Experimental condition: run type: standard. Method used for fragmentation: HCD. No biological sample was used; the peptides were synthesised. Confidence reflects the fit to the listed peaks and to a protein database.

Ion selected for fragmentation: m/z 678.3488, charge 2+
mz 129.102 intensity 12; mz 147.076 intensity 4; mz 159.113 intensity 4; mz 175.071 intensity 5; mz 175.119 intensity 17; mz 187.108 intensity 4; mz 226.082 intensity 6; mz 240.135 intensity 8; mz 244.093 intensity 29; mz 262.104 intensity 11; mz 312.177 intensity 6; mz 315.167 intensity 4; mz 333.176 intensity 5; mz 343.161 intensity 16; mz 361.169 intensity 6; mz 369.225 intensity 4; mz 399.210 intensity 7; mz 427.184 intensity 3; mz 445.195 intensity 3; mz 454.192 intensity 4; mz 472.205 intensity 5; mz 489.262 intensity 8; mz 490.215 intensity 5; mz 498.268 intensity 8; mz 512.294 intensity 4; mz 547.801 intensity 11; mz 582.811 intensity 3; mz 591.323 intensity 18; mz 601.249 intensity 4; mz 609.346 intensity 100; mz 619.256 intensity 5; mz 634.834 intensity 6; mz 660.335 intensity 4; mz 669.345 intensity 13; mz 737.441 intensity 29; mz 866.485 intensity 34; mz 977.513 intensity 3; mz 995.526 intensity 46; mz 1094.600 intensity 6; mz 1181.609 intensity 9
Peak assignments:
  175.119 y1 +R
  312.177 y2 +H
  399.210 y3 +S
  512.294 y4 +L
  609.346 y5 +P
  737.441 y6 +K
  369.225 y6^2
  866.485 y7 +E
  995.526 y8 +E
  498.268 y8^2
  1094.600 y9 +V
  547.801 y9^2
  591.323 y10^2 +S
  634.834 y11^2 +S
  175.071 b2 +SS
  262.104 b3 +S
  361.169 b4 +V
  490.215 b5 +E
  619.256 b6 +E
  977.513 y8-H2O
  489.262 y8-H2O^2
  244.093 b3-H2O
  343.161 b4-H2O
  472.205 b5-H2O
  601.249 b6-H2O
  147.076 a2
  333.176 a4
  669.345 prec-H2O^2
  159.113 internal-SV-CO
  187.108 internal-SV
  445.195 internal-SVEE
What it could be:
1) SSSVEEKPLSHR (99%)
Mods: none
Elemental formula: C56H94N18O21
Precursor error: -0.8 ppm
Neutral mass: 1354.683 Da
Order taken from the database: none